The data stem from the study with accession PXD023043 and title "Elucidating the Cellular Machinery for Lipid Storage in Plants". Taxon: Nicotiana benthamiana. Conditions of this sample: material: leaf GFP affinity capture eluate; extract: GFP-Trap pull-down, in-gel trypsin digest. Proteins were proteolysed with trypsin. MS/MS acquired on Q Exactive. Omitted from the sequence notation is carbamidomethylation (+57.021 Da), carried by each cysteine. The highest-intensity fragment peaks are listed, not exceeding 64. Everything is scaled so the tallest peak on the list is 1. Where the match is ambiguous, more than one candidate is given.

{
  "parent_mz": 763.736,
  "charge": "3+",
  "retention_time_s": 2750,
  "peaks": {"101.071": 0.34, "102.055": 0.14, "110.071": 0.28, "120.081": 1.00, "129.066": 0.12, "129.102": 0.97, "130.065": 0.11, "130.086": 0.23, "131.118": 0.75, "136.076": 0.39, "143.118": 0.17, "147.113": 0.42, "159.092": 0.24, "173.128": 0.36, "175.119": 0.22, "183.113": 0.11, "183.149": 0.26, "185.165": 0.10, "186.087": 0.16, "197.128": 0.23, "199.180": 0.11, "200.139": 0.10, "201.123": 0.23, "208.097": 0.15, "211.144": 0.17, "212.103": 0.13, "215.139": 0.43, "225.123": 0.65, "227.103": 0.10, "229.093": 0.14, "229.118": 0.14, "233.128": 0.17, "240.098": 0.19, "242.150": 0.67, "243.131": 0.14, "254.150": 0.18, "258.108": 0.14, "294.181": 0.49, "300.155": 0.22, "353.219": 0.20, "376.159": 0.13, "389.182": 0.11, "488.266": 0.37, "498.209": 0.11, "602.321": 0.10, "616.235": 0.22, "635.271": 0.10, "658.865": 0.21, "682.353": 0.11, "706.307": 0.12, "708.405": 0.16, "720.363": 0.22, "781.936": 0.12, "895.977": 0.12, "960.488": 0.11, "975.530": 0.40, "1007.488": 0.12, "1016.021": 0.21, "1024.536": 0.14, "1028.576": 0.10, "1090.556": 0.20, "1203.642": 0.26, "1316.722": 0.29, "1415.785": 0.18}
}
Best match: LQQENNFVILDVRPEAEFK
Conf.: 99%
Calculated monoisotopic mass: 2288.1801 Da | Explained intensity: 58% | Cleavages seen: 12 of 18 | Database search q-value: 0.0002 | Source protein: Rhodanese-like domain-containing protein 14, chloroplastic (LOC104225852, A0A1U7WMZ5) | Position in protein: 96-114 | Measured neutral mass: 2288.186 Da | Order taken from the database: L1-Q2, V12-R13, P14-E17
Matched peaks: 147.113 is y1+, 294.181 is y2+, 720.363 is y6+, 975.530 is y8+, 488.266 is y8++, 1090.556 is y9+, 1203.642 is y10+, 602.321 is y10++, 1316.722 is y11+, 658.865 is y11++, 1415.785 is y12+, 708.405 is y12++, 781.936 is y13++, 895.977 is y15++, 960.488 is y16++, 1024.536 is y17++, 242.150 is b2+, 129.102 is y1-H2O+, 130.086 is y1-NH3+, 1016.021 is y17-NH3++, 225.123 is b2-NH3+, 201.123 is int. LD-CO, 227.103 is int. PE, 229.093 is int. NN, 229.118 is int. LD, 240.098 is int. QE-H2O, 258.108 is int. QE, 376.159 is int. NNF, 101.071 is Q immonium, 102.055 is E immonium, 120.081 is F immonium